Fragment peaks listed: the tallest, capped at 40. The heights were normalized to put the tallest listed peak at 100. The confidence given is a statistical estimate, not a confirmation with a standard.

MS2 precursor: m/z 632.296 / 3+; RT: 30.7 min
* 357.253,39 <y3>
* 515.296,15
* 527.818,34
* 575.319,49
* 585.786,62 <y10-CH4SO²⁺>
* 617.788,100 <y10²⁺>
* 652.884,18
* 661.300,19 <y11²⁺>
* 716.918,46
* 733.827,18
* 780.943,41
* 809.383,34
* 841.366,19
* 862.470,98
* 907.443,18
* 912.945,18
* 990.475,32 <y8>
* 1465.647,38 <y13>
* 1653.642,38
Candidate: TLSQGSSPM(ox)SM(ox)DFHPIK
Conf.: 90%
Formula: C80H127N21O28S2
Share of listed intensity explained: 39%
Observed mass: 1893.866 Da
Order taken from the database: T1-Q4, G5-S6, P8-M9, S10-H14, P15-K17

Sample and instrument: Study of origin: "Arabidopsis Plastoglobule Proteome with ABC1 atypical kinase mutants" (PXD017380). Source organism: Arabidopsis thaliana. Sample details: strain: Col-0; time: 2.5 weeks growth; medium: soil, 16 hour photoperiod. Digested with trypsin. MS instrument: Q Exactive.